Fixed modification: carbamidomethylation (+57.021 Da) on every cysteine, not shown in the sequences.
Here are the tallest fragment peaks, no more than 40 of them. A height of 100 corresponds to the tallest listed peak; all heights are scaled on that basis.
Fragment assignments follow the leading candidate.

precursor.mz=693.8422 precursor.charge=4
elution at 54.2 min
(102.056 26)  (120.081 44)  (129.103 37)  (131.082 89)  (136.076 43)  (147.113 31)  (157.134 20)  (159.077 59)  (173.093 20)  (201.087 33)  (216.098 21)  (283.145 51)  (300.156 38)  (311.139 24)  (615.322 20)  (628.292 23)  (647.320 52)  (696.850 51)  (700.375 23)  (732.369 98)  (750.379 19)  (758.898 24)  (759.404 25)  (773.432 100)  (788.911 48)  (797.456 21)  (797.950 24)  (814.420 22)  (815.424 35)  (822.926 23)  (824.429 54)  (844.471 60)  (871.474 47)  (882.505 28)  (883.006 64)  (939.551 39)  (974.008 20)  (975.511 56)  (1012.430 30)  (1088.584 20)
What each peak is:
102.06  E immonium
120.08  F immonium
129.10  y1-H2O
136.08  Y immonium
147.11  y1
283.15  a2
300.16  int. DAL
311.14  b2
647.32  y12^2
696.85  y13^2
700.38  y14-CH4SO^2
732.37  y14^2
788.91  y15^2
815.42  y16-H2O^2
824.43  y16^2
974.01  y19^2
1012.43  b9
Peptide call: FYEETGVDALAIAVGTAHGM[+15.9949]YKGEVK
Certainty: fairly high, 90%
Modifications: oxidation on M20
Formula: C124H190N30O40S
Calculated mass: 2771.3476 Da
Precursor error: -2.9 ppm
Cleavages seen: 9 of 25
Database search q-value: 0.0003

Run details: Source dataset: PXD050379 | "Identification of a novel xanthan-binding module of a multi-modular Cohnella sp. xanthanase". In terms of species, the sample is from Cohnella sp. Culture supernatants in LDS buffer, short NuPAGE run, in-gel trypsin digestion; nanoLC C18 110 min gradient on Q Exactive HF-X, positive DDA HCD; MaxQuant LFQ. Sample details: strain: 56 VKM B-36720; genome: JAZDQE000000000; material: culture supernatant (secretome); extract: in-gel tryptic digest. The protease here was trypsin. The fragments were produced by HCD.